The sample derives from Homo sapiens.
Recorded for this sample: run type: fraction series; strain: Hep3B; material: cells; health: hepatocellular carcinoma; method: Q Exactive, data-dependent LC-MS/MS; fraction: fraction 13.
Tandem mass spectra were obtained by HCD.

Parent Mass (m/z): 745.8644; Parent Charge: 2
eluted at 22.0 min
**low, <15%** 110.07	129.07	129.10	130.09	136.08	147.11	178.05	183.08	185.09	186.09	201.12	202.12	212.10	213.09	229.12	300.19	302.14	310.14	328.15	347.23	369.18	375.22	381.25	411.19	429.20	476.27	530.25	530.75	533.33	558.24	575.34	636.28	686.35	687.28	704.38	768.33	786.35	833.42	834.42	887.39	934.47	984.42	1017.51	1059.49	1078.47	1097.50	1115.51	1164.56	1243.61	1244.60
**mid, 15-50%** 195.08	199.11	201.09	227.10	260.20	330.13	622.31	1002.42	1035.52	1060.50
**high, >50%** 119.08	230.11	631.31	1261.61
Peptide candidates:
1) TQPETTEEVTDLK	99%
Chemical formula: C62H103N15O27; Monoisotopic mass: 1489.7148 Da; Explained intensity: 61%
Ions assigned: 147.11 -> y1, 260.20 -> y2, 375.22 -> y3, 476.27 -> y4, 575.34 -> y5, 704.38 -> y6, 833.42 -> y7, 934.47 -> y8, 1035.52 -> y9, 1164.56 -> y10, 1261.61 -> y11, 631.31 -> y11++, 230.11 -> b2, 129.10 -> y1-H2O, 130.09 -> y1-NH3, 1017.51 -> y9-H2O, 1243.61 -> y11-H2O, 622.31 -> y11-H2O++, 212.10 -> b2-H2O, 213.09 -> b2-NH3, 310.14 -> b3-NH3, 202.12 -> a2, 199.11 -> int. PE-CO, 201.12 -> int. VT, 227.10 -> int. PE, 229.12 -> int. EV, 328.15 -> int. PET, 429.20 -> int. PETT, 558.24 -> int. PETTE